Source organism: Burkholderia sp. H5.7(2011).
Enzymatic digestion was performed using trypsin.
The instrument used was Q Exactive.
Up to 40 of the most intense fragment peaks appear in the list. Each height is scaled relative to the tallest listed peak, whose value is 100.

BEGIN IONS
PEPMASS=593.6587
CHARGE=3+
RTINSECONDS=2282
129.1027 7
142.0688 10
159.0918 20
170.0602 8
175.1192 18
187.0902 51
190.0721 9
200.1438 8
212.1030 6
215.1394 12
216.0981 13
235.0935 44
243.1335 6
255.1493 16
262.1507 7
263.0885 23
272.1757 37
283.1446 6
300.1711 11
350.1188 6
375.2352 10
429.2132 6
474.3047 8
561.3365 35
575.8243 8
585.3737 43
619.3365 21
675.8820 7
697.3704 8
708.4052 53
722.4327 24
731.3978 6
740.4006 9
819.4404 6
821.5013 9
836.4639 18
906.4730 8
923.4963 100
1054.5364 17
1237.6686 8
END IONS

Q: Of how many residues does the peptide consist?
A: It has 16 residues.

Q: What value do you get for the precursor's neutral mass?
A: It comes to 1777.954 Da, via (m/z − 1.00728) × 3.

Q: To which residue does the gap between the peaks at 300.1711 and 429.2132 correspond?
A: Between the peaks lies a gap of 129.0421, matching glutamate (E), for which the residue mass is 129.0426.

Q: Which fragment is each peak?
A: 175.12 -> y1 +R | 585.37 -> y5 | 722.43 -> y6 +H | 821.50 -> y7 +V | 575.82 -> y11++ | 1237.67 -> y12 +S | 619.34 -> y12++ | 675.88 -> y13++ +I | 740.40 -> y14++ +E | 300.17 -> b2 +WL | 429.21 -> b3 +E | 731.40 -> y14-H2O++ | 272.18 -> a2 | 159.09 -> Imm-W

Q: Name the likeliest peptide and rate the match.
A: {"WLEISGSGQVHPTVIR": 0.99}
Probable second peptide in the scan: MMSQFSVLSR, 2+, precursor 593.29. Ions: 262.15 -> y2 | 263.09 -> b2 | 350.12 -> b3 | 375.24 -> y3 | 474.30 -> y4 | 561.34 -> y5 | 708.41 -> y6 | 836.46 -> y7 | 923.50 -> y8 | 1054.54 -> y9